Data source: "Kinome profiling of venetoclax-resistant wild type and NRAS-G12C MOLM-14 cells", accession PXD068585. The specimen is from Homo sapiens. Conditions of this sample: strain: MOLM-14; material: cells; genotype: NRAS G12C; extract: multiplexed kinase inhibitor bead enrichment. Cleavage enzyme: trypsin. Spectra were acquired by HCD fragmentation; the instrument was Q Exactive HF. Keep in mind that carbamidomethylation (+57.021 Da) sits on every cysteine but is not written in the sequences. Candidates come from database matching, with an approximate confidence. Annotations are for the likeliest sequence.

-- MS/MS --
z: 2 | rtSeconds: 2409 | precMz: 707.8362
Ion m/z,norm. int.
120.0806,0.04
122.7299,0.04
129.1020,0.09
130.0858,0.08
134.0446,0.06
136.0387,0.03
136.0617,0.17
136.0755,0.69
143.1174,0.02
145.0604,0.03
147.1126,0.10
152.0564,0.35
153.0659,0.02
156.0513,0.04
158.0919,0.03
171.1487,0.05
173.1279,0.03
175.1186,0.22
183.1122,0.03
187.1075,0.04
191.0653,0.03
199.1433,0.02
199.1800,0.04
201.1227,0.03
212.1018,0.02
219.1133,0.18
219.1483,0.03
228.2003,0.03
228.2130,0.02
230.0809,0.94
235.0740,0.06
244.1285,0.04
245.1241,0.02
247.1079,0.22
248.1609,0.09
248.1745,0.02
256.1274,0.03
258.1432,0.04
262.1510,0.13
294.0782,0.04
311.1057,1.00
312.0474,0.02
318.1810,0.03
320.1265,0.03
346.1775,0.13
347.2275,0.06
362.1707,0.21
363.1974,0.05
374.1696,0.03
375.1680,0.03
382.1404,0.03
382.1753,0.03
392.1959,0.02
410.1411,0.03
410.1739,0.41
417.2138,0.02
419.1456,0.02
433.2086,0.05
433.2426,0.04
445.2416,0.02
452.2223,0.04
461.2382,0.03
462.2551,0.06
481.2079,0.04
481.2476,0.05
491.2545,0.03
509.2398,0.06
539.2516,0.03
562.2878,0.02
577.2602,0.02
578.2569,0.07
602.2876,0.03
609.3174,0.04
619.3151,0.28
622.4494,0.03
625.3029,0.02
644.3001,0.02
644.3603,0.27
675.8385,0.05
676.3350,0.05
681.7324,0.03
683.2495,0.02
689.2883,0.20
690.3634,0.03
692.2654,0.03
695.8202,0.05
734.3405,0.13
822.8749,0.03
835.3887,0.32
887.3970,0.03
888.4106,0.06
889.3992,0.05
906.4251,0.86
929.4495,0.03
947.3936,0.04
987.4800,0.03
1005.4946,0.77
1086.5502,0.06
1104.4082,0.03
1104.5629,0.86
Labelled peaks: y1 at 175.1186, y2 at 262.1510, y3 at 363.1974, y4 at 491.2545, y5 at 619.3151, y6 at 734.3405, y7 at 835.3887, y8 at 906.4251, y9 at 1005.4946, y10 at 1104.5629, b2 at 311.1057, b3 at 410.1739, b4 at 509.2398, y1-NH3 at 158.0919, y2-NH3 at 245.1241, y5-NH3 at 602.2876, y8-H2O at 888.4106, y8-NH3 at 889.3992, y9-H2O at 987.4800, y10-H2O at 1086.5502, b2-CH4SO at 247.1079, b3-CH4SO at 346.1775, b4-CH4SO at 445.2416, a3 at 382.1753, a4 at 481.2476, parent-CH4SO^2+ at 675.8385, int VV-CO at 171.1487, int VV at 199.1433, int M(ox)VVA at 417.2138, imm Y at 136.0755, parent-CH4SO^2+ 13C at 676.3350
Matches:
1) YM(ox)VVATDQQTSR | confident, 99%
Mods: oxidation on M2
From protein: Proto-oncogene tyrosine-protein kinase receptor Ret (RET, P07949)
Residues: 483-494
Organism: Homo sapiens